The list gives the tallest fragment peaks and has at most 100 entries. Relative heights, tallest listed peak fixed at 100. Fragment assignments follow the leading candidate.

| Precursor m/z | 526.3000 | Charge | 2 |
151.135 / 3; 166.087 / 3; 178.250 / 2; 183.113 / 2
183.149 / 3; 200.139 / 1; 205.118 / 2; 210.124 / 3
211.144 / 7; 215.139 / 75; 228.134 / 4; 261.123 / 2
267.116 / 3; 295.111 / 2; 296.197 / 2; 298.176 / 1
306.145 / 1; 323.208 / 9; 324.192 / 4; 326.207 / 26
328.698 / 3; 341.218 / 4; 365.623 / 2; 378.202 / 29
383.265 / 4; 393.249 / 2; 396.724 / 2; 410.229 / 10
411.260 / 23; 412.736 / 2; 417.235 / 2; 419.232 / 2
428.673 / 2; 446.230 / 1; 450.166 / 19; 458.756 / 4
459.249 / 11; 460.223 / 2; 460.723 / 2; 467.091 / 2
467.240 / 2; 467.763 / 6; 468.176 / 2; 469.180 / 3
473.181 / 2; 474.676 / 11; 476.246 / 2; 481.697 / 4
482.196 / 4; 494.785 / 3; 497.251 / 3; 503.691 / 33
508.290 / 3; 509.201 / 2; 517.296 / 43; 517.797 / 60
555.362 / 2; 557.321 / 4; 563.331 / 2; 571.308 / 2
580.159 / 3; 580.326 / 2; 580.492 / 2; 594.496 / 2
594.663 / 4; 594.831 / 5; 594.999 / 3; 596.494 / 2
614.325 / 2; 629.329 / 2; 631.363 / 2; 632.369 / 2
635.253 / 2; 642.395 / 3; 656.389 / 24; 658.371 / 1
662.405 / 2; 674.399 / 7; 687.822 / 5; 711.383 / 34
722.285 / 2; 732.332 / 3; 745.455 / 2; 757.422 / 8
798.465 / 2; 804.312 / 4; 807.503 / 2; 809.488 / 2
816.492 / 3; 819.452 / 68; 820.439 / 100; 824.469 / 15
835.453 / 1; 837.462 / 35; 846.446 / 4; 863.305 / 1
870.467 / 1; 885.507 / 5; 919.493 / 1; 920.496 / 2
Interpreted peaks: internal IP-CO (183.149), a2+ (200.139), b2-H2O+ (210.124), internal IP (211.144), y2+ (215.139), b2+ (228.134), internal YP (261.123), b3-H2O+ (323.208), b3-NH3+ (324.192), b6-H2O++ (328.698), b3+ (341.218), y3+ (378.202), b7-H2O++ (410.229), y7++ (412.736), b7++ (419.232), b8-H2O++ (458.756), b8-NH3++ (459.249), b8++ (467.763), internal PHVY (497.251), precursor-H2O++ (517.296), b5-H2O+ (557.321), y5+ (614.325), b6-H2O+ (656.389), b6+ (674.399), y6+ (711.383), b7-H2O+ (819.452), b7-NH3+ (820.439), y7+ (824.469), b7+ (837.462)
Rank 1: QVIPHVYPV - 99%
Modifications: none
Elemental formula: C51H78N12O12
Theoretical neutral mass: 1050.5862 Da
Share of listed intensity explained: 61%
Source protein: Latent-transforming growth factor beta-binding protein 1 (LTBP1, Q14766)
Residues: 542-550
Precursor neutral mass: 1050.585 Da

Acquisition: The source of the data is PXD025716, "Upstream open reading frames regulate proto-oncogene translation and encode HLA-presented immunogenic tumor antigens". Species of origin: Homo sapiens. Sample conditions: material: CD34-enriched hematopoietic progenitor cells from mobilized blood; clinical group: benign (no hematological malignancy); extract: HLA class I peptides (W6/32 immunoaffinity); method: nano-LC-MS/MS, Orbitrap Fusion Lumos, CID, positive. Undigested sample; no protease applied. Method used for fragmentation: CID.